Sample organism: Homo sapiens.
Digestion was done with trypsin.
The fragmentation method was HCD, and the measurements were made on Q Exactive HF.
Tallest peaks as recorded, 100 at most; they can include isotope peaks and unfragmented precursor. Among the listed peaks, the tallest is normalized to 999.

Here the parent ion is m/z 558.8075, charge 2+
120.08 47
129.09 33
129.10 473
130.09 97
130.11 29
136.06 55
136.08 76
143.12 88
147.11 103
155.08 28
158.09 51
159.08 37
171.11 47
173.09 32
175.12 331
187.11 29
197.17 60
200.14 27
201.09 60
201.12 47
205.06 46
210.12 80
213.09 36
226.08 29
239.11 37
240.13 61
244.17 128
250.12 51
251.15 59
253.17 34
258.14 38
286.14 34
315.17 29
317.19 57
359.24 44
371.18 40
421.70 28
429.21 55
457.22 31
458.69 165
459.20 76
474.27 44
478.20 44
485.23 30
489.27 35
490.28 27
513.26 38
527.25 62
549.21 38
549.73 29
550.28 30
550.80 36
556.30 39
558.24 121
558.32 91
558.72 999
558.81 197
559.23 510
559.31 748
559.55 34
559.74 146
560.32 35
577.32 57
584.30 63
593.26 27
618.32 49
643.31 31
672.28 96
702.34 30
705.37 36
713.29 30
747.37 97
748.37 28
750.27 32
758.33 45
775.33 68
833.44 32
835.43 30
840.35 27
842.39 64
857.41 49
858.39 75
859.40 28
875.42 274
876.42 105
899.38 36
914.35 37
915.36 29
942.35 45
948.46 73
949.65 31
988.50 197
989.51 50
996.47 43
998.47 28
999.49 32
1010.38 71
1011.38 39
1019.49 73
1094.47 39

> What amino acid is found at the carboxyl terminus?
Arginine, written R.

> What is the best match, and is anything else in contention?
KIQEELNSR
Confidence in the match: 0.99

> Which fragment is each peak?
158.09 -> y1-NH3 | 175.12 -> y1 | 315.17 -> LNS internal | 429.21 -> y7-H2O++ | 489.27 -> y4 | 558.81 -> precursor++ | 618.32 -> y5 | 747.37 -> y6 | 748.37 -> y6 M+1 | 857.41 -> y7-H2O | 858.39 -> y7-NH3 | 859.40 -> y7-NH3 M+1 | 875.42 -> y7 | 876.42 -> y7 M+1 | 988.50 -> y8 | 989.51 -> y8 M+1

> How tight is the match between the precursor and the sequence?
Calculation gives m/z 558.8040, hence an error of +6.2 ppm.

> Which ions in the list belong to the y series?
y1, y4, y5, y6, y7 and y8.

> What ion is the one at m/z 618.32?
That peak, m/z 618.32, is y5: the last 5 residues (ELNSR), charge 1+.

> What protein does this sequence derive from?
Microtubule-actin cross-linking factor 1, isoforms 1/2/3/4/5 (MACF1, Q9UPN3), residues 4549 to 4557.